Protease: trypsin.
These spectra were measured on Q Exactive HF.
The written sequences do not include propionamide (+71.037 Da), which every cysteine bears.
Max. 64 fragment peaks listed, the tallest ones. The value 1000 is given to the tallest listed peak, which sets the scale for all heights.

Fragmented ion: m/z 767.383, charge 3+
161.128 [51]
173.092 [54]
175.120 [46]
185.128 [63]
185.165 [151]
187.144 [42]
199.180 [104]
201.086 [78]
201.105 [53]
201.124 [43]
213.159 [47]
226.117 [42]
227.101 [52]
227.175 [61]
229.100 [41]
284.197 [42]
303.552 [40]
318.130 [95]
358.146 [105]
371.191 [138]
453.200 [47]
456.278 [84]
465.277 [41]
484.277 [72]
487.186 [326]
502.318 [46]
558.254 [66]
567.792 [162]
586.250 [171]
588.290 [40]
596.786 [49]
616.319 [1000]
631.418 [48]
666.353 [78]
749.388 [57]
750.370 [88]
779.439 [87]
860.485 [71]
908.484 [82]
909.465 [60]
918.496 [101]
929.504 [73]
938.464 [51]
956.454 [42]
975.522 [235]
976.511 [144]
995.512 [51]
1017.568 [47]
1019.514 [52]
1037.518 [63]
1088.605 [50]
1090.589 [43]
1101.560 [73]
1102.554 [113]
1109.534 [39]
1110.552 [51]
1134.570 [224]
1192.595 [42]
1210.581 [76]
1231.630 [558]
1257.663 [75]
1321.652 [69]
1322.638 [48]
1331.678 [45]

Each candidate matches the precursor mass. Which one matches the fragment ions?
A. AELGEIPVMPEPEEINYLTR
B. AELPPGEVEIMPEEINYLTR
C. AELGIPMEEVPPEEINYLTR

Answer: C
Matched b and y ion counts: 9 for A, 8 for B and 12 for C.

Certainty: 0.90
Fragment matches: 173.092 a(2), 175.120 y(1), 201.086 b(2), 201.105 int(PM-CO), 227.101 int(PE), 229.100 int(PM), 284.197 int(LGI), 371.191 b(4), 453.200 int(PPEE), 456.278 a(5), 484.277 b(5), 487.186 int(PMEE), 567.792 y(9)++, 586.250 int(PMEEV), 616.319 y(10)++, 666.353 y(5), 779.439 y(6), 908.484 y(7), 1019.514 y(8)-H2O, 1037.518 y(8), 1134.570 y(9), 1231.630 y(10)